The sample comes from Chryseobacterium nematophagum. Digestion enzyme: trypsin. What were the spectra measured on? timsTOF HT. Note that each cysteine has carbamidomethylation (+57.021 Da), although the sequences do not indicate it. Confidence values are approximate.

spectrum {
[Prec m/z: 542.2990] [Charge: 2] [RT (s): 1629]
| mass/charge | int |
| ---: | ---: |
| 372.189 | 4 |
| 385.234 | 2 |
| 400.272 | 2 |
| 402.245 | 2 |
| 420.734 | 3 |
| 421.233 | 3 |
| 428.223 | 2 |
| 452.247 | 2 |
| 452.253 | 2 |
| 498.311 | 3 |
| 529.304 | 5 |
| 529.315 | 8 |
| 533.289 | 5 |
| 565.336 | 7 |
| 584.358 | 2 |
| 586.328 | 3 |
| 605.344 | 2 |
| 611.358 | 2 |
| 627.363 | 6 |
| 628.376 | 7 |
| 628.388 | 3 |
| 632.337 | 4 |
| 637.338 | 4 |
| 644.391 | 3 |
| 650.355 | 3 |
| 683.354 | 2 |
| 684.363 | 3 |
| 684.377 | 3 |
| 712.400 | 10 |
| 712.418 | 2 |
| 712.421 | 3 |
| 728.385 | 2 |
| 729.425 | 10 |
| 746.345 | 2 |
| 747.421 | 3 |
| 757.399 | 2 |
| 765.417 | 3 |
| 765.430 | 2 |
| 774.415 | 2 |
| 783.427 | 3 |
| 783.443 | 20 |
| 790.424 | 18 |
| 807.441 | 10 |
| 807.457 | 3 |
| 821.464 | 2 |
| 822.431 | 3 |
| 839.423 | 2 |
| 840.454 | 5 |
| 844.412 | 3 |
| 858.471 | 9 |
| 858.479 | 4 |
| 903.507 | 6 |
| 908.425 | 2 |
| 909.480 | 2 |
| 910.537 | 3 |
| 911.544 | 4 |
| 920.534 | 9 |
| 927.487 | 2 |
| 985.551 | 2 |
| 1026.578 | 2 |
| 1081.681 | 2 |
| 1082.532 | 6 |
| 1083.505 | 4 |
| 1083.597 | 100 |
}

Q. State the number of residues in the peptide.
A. A total of 10 residues.

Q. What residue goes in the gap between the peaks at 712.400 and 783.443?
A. The gap amounts to 71.043; the matching residue is alanine (A) at residue mass 71.037.

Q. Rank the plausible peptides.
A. GDKAFLAAYK
Assignment confidence: 0.99

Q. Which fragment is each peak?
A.
372.189 b4
452.253 y4
533.289 precursor-H2O(2+)
565.336 y5
632.337 b6
712.400 y6
757.399 b8-NH3
774.415 b8
783.443 y7
911.544 y8
1026.578 y9